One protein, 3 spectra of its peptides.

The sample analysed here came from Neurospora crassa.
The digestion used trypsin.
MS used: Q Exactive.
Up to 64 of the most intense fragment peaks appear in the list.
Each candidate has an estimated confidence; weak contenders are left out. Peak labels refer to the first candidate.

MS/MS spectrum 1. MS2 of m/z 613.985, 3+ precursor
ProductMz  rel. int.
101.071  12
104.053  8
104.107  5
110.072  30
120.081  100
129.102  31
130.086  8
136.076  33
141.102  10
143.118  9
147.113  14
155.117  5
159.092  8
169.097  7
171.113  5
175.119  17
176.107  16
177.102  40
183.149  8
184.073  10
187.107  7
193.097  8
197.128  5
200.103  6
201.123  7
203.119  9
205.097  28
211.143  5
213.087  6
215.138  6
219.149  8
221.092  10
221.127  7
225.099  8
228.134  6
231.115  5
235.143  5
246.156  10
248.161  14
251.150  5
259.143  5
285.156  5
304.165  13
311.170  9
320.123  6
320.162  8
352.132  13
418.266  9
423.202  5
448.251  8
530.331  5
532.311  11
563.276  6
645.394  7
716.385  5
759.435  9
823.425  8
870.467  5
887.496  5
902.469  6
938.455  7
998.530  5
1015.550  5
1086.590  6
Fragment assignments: 101.071 = immonium Q; 104.053 = immonium M; 120.081 = immonium F; 129.102 = y1-H2O; 130.086 = y1-NH3; 136.076 = immonium Y; 143.118 = internal VA-CO; 147.113 = y1; 171.113 = internal VA; 177.102 = a2; 193.097 = internal GY-CO; 197.128 = internal IT-H2O; 200.103 = internal AQ; 201.123 = y4-NH3²⁺; 205.097 = b2; 215.138 = internal IT; 221.092 = internal GY; 228.134 = internal NL; 231.115 = internal VM; 248.161 = y2; 285.156 = internal LNG; 304.165 = b3; 320.162 = internal GYV; 352.132 = internal MGY; 418.266 = y4; 532.311 = y5; 645.394 = y6; 759.435 = y7; 870.467 = y8-NH3; 887.496 = y8; 998.530 = y9-NH3; 1015.550 = y9; 1086.590 = y10
Peptide matches:
1) GFVMGYVAQQNLNGITK, probability 0.99

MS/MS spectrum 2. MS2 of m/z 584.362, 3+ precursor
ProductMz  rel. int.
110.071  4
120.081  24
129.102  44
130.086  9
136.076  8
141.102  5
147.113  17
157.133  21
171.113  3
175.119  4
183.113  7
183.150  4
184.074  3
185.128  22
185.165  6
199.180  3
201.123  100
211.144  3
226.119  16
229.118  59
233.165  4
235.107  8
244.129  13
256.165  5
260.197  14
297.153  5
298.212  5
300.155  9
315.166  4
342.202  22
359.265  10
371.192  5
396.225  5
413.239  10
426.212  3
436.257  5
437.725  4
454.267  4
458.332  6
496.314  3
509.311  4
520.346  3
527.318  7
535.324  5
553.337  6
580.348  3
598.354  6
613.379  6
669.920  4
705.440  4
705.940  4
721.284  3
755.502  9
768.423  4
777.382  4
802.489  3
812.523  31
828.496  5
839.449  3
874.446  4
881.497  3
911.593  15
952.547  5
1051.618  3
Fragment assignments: 129.102 = y1-H2O; 130.086 = y1-NH3; 147.113 = y1; 157.133 = internal LA-CO; 185.128 = internal LA; 201.123 = a2; 229.118 = b2; 244.129 = internal DK; 256.165 = internal ALA; 260.197 = y2; 298.212 = internal LLA; 300.155 = internal LAD; 315.166 = internal ADK; 342.202 = b3; 359.265 = y3; 371.192 = internal ALAD; 413.239 = b4; 458.332 = y4; 496.314 = internal PSIVV; 520.346 = y10²⁺; 613.379 = y12²⁺; 669.920 = y13²⁺; 705.440 = y14²⁺; 705.940 = y14²⁺ M+1; 755.502 = y7; 812.523 = y8; 911.593 = y9
Peptide matches:
1) DLLALADKVGPSIVVLK, probability 0.99

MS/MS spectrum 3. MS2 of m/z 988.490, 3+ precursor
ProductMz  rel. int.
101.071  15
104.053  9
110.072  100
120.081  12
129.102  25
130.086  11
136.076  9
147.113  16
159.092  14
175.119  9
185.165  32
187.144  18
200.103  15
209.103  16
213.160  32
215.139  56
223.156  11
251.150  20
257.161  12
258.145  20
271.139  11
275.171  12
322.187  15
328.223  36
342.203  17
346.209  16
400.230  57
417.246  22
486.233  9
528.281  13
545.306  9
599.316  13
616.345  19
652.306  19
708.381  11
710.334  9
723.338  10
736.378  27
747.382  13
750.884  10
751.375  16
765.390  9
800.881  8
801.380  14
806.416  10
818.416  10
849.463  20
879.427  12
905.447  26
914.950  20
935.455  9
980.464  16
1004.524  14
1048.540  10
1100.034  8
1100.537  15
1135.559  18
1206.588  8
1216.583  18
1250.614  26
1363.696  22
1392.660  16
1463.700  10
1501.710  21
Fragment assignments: 101.071 = immonium Q; 104.053 = immonium M; 110.072 = immonium H; 129.102 = y1-H2O; 130.086 = y1-NH3; 147.113 = y1; 159.092 = immonium W; 185.165 = a2; 187.144 = internal IT-CO; 200.103 = internal AQ; 209.103 = internal AH; 213.160 = b2; 215.139 = internal IT; 223.156 = internal HI-CO; 251.150 = internal HI; 257.161 = y2-H2O; 258.145 = y2-NH3; 271.139 = internal AQA; 275.171 = y2; 322.187 = internal AHI; 342.203 = b3; 346.209 = y3; 417.246 = y4; 486.233 = internal VEWA; 528.281 = b4; 545.306 = y5; 599.316 = b5; 616.345 = y6; 708.381 = a6; 723.338 = y15-H2O²⁺; 736.378 = b6; 747.382 = y7; 750.884 = b13²⁺; 800.881 = y16²⁺; 801.380 = y16²⁺ M+1; 818.416 = y8; 849.463 = b7; 879.427 = b16²⁺; 905.447 = y9; 914.950 = b17²⁺; 980.464 = b18²⁺; 1004.524 = y10; 1100.034 = b21-H2O²⁺; 1100.537 = b21-NH3²⁺; 1135.559 = y11; 1206.588 = y12; 1250.614 = b11; 1363.696 = b12; 1392.660 = y14; 1463.700 = y15
Peptide matches:
1) IVEWAHITNADIHAGEAMVSAMAQAAQK, probability 0.99

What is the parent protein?
Orotidine 5'-phosphate decarboxylase (pyr-4, P05035).

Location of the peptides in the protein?
DLLALADKVGPSIVVLK (54-70), IVEWAHITNADIHAGEAMVSAMAQAAQK (126-153), GFVMGYVAQQNLNGITK (282-298).

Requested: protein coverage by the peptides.
In residues: 62 of 397, or 16%.